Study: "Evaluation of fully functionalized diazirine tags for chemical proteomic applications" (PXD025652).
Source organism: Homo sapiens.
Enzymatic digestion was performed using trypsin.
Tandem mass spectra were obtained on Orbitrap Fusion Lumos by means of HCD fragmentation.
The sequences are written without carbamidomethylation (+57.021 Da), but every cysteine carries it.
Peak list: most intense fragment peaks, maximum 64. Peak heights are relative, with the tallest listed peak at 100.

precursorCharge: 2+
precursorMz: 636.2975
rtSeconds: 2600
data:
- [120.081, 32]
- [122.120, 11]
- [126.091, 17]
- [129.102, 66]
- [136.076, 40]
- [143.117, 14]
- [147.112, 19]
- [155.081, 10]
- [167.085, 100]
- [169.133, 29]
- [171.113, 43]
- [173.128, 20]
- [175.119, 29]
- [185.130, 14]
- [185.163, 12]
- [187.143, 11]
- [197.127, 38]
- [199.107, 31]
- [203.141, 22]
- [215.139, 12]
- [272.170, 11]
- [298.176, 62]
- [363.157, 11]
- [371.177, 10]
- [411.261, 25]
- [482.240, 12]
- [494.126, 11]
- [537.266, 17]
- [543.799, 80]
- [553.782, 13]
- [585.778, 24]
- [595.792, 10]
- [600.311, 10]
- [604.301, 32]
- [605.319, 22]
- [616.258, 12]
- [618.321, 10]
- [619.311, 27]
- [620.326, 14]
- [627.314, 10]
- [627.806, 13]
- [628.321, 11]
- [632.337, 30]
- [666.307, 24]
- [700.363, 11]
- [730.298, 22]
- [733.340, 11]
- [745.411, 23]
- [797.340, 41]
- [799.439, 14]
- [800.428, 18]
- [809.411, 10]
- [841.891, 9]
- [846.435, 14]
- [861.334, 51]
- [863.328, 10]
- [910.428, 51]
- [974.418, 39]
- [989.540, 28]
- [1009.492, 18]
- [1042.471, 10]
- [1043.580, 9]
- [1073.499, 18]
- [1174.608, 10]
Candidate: TPVLMNFM[Oxidation]M[Oxidation]R (99%)
Formula: C54H90N14O15S3 | Calculated monoisotopic mass: 1270.5872 Da | Precursor mass error: -5.3 ppm | Explained intensity: 37% | Taxon: Homo sapiens | Precursor neutral mass: 1270.580 Da | Order not fixed by the main ion series: F7-M9
Fragment assignments:
- 120.08: F immonium
- 171.11: a2
- 175.12: y1
- 199.11: b2
- 298.18: b3
- 411.26: b4
- 585.78: y9(2+)
- 604.30: prec-64(2+)
- 616.26: y4
- 666.31: y5-64
- 730.30: y5
- 797.34: y6-64
- 861.33: y6
- 910.43: y7-64
- 974.42: y7
- 1009.49: y8-64
- 1073.50: y8